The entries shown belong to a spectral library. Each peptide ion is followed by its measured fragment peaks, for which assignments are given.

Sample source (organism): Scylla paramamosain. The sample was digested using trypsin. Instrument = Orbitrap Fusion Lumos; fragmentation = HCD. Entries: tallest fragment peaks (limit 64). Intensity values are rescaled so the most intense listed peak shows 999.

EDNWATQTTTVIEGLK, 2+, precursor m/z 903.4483
1. 101.071(201) "immonium Q"
2. 102.055(265) "a1"
3. 110.071(761)
4. 120.081(508)
5. 127.087(426)
6. 129.102(491) "y1-H2O"
7. 130.065(250)
8. 130.086(212) "y1-NH3"
9. 136.076(367)
10. 147.113(405) "y1"
11. 155.081(229)
12. 159.092(999) "immonium W"
13. 175.119(346)
14. 178.301(454)
15. 178.308(244)
16. 181.060(136)
17. 183.149(243)
18. 185.092(217)
19. 197.128(153)
20. 199.071(202)
21. 201.123(264)
22. 211.144(127)
23. 212.103(264)
24. 215.139(129)
25. 217.082(197) "a2"
26. 227.066(415) "b2-H2O"
27. 228.134(128)
28. 230.077(149)
29. 230.114(292)
30. 243.134(225)
31. 245.077(481) "b2"
32. 256.108(142)
33. 260.197(140) "y2"
34. 268.129(146)
35. 273.135(241)
36. 283.140(188)
37. 284.103(172)
38. 284.161(151)
39. 286.140(214)
40. 296.087(212)
41. 300.155(240) "int(IEG)"
42. 301.129(193)
43. 313.114(151)
44. 313.150(132)
45. 317.218(539) "y3"
46. 323.098(146)
47. 329.098(296)
48. 341.109(541) "b3-H2O"
49. 359.119(353) "b3"
50. 385.208(224)
51. 414.198(132)
52. 428.250(225) "y4-H2O"
53. 446.260(465) "y4"
54. 464.157(154)
55. 482.166(340)
56. 499.193(266)
57. 559.344(433) "y5"
58. 599.211(141) "b5-NH3"
59. 658.411(154) "y6"
60. 759.459(169) "y7"
61. 839.497(387)
62. 860.508(202) "y8"
63. 961.555(174) "y9"
64. 1190.665(160) "y11"
Reliability: 99%

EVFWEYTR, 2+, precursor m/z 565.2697
1. 101.071(29)
2. 102.055(94) "a1"
3. 110.071(365)
4. 112.087(47) "immonium R-NH3"
5. 115.087(39)
6. 116.071(28)
7. 120.081(999) "immonium F"
8. 127.087(129)
9. 129.102(106)
10. 130.065(75)
11. 132.081(48)
12. 136.076(187) "immonium Y"
13. 138.091(40)
14. 155.081(42)
15. 156.077(45)
16. 156.102(67)
17. 157.133(41)
18. 158.092(105) "y1-NH3"
19. 159.092(482) "immonium W"
20. 166.086(34)
21. 170.060(101)
22. 175.087(219)
23. 175.119(414) "y1"
24. 178.304(138)
25. 183.113(327)
26. 187.086(62)
27. 197.128(32)
28. 201.087(35)
29. 201.123(905) "a2"
30. 209.103(32)
31. 211.108(81) "b2-H2O"
32. 223.155(29)
33. 229.118(210) "b2"
34. 235.119(49)
35. 237.123(38) "int(YT-CO)"
36. 247.107(28) "int(YT-H2O)"
37. 251.150(44)
38. 253.129(42)
39. 259.140(152) "y2-NH3"
40. 265.118(89) "int(YT)"
41. 276.167(104) "y2"
42. 288.134(29) "int(WE-CO)"
43. 288.203(47)
44. 293.113(35) "int(EY)"
45. 299.103(36)
46. 306.160(173) "int(FW-CO)"
47. 316.129(114) "int(WE)"
48. 334.155(168) "int(FW)"
49. 369.166(43) "y5-NH3++"
50. 376.151(29)
51. 422.203(100) "y3-NH3"
52. 439.230(448) "y3"
53. 463.197(85) "int(FWE)"
54. 501.283(41)
55. 544.255(38) "b4-H2O"
56. 550.262(119) "y4-H2O"
57. 551.245(33) "y4-NH3"
58. 568.272(786) "y4"
59. 658.833(35)
60. 720.298(39)
61. 737.324(45) "y5-NH3"
62. 754.351(816) "y5"
63. 901.420(708) "y6"
64. 1000.488(29) "y7"
Reliability: 99%